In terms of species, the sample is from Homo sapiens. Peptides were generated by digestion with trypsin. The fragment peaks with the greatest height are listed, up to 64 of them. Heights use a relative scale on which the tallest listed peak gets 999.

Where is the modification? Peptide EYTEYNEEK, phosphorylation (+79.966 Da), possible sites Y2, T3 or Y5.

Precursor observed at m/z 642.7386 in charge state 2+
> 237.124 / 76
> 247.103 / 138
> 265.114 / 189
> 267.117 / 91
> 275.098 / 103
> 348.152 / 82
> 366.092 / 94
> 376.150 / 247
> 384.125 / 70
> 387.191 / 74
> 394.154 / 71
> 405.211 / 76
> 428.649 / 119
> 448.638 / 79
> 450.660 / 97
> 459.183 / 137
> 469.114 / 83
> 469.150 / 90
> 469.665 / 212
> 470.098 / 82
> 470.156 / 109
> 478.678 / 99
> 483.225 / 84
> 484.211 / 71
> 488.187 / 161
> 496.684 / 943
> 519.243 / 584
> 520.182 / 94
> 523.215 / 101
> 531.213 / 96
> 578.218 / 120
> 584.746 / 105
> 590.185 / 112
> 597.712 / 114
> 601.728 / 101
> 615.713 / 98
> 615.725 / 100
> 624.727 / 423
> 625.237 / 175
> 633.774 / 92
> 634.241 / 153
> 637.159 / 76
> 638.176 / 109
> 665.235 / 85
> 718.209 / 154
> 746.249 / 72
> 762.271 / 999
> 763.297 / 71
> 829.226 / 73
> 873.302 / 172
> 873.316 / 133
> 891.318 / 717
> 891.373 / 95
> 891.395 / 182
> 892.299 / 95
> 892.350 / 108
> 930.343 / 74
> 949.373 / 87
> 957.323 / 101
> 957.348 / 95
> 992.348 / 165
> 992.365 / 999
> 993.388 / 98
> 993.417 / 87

It is Y5, and not T3, that fits y5 at 762.271 and y6 at 891.318. What is seen for y7^2 at 496.684, y5 at 762.271 and y7 at 992.365 fits Y5 and does not fit Y2. Site: Y5. Peptide: EYTEY(ph)NEEK.

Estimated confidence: very strong, 99%
Ions assigned:
762.271	y5
992.365	y7
496.684	y7^2
891.318	y6
519.243	y4
376.150	b3-H2O
873.302	y6-H2O
578.218	y8^2
387.191	y3-H2O